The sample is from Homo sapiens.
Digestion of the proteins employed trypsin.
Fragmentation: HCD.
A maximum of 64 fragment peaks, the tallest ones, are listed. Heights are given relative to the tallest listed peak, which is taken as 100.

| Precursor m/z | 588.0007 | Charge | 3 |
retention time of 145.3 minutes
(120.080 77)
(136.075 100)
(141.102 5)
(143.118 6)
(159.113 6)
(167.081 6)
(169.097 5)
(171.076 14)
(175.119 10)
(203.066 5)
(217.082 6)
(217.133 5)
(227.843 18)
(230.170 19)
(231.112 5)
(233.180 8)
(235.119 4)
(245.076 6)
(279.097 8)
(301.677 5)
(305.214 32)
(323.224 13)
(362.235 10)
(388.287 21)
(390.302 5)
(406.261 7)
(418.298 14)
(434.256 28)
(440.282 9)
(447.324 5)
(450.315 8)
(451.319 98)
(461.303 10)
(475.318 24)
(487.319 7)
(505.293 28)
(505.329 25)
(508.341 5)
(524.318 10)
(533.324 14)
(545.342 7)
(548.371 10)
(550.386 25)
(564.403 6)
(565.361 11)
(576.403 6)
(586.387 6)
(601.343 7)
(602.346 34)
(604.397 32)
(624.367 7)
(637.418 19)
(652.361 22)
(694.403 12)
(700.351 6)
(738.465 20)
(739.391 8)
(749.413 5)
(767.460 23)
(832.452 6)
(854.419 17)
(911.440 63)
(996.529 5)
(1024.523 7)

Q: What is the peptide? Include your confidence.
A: (tmtpro)-EAFSDGITSVK(tmtpro)
Estimated confidence: 0.99
Not ruled out: none found

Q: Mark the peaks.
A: 120.080 [F immonium] | 203.066 [internal SD] | 305.214 [intact tag] | 406.261 [a1] | 434.256 [b1] | 451.319 [y1] | 505.293 [b2] | 550.386 [y2] | 624.367 [a3] | 637.418 [y3] | 652.361 [b3] | 738.465 [y4] | 739.391 [b4] | 854.419 [b5] | 911.440 [b6] | 996.529 [a7] | 1024.523 [b7]